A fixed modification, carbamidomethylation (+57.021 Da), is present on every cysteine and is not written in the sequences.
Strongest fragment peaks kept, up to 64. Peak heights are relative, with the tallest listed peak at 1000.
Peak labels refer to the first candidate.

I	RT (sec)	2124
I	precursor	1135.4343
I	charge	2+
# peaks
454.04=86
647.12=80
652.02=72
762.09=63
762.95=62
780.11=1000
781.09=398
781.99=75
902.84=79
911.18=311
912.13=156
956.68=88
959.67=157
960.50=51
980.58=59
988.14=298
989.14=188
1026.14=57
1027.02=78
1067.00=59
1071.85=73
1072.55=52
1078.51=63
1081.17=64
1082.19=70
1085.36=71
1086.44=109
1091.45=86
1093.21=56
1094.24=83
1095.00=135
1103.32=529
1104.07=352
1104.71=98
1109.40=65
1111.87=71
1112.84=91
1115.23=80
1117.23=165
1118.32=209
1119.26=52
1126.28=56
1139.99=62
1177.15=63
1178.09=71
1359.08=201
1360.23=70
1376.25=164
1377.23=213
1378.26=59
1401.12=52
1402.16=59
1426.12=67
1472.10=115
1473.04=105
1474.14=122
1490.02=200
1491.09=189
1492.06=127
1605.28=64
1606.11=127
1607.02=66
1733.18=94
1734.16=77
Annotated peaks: y4 = 454.04 | b8-H2O = 647.12 | y8-H2O = 762.09 | y8 = 780.11 | y8 M+1 = 781.09 | y9 = 911.18 | y9 M+1 = 912.13 | y21++ = 959.67 | y22++ = 988.14 | y10 = 1026.14 | parent-H2O++ = 1126.28 | y12 = 1139.99 | b15 = 1359.08 | b15 M+1 = 1360.23 | y14 = 1401.12 | b16-H2O = 1472.10 | b16-H2O M+1 = 1473.04 | b16 = 1490.02 | b16 M+1 = 1491.09 | y16 = 1605.28 | y18 = 1733.18 | y18 M+1 = 1734.16
Possible sequences:
#1 MYGGGAGAGM[Oxidation]NM[Oxidation]GGDMPGGDYSGK: 90%
Bond coverage: 10 of 23
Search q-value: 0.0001
Observed mass: 2268.854 Da
Residues the ladder does not order: M1-Y2, G4-A6, G7-A8, G9-M10, N11-M12, P17-D20, Y21-K24

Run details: The peptides come from proteins digested with trypsin. MS2 fragmentation method: CID. Low-resolution MS/MS; allow 0.5 m/z on fragment masses.